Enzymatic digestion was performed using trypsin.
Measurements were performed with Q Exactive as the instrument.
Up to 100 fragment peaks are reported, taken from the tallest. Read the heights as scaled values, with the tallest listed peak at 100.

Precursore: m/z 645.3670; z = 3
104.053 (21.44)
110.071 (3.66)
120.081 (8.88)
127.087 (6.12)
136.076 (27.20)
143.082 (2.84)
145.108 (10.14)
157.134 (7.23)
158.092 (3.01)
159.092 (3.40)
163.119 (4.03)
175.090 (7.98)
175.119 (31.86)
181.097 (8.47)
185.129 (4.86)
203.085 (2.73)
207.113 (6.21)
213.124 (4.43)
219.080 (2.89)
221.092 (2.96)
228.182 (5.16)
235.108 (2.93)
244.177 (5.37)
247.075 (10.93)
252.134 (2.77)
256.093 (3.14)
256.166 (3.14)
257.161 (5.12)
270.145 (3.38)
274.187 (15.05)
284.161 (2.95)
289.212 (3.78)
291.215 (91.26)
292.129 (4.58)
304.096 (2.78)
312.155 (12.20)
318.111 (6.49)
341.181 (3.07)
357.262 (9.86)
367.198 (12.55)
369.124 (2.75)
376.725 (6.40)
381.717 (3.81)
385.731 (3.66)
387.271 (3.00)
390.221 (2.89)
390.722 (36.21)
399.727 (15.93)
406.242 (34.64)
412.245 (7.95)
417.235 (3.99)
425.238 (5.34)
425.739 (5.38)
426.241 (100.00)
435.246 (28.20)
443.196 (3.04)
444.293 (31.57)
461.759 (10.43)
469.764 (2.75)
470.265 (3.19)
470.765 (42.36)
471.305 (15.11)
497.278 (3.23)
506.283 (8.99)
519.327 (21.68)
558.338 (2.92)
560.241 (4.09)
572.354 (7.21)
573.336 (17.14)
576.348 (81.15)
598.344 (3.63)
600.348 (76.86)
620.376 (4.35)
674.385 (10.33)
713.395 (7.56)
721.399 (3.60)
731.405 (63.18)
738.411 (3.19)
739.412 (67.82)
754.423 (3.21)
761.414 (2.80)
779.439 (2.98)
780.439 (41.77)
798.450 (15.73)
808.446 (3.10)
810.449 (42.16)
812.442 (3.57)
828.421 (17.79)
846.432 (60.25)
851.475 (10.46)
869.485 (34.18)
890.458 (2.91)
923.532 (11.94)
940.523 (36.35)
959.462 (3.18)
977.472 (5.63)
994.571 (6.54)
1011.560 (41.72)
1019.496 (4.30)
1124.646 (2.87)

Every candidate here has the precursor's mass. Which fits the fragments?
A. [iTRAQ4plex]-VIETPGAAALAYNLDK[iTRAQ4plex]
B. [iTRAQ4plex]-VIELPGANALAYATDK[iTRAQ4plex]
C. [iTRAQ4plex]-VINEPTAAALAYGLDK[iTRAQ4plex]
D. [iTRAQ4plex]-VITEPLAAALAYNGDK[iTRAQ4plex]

[iTRAQ4plex]-VINEPTAAALAYGLDK[iTRAQ4plex], choice C.

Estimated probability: 0.99
Matched peaks: 136.076 Imm-Y, 143.082 int(AA), 145.108 tag ion, 157.134 int(AL-CO), 185.129 int(AL), 207.113 int(AY-CO), 221.092 int(YG), 235.108 int(AY), 244.177 b1, 252.134 int(PTA-H2O), 256.166 int(AAL), 270.145 int(PTA), 274.187 y1-NH3, 291.215 y1, 292.129 int(AYG), 341.181 int(PTAA), 357.262 b2, 406.242 y2, 471.305 b3, 519.327 y3, 558.338 y4-H2O, 572.354 a4, 576.348 y4, 600.348 b4, 721.399 y5-H2O, 739.412 y5, 780.439 b6-H2O, 798.450 b6, 810.449 y6, 851.475 b7-H2O, 869.485 b7, 923.532 y7, 940.523 b8, 994.571 y8, 1011.560 b9, 1124.646 b10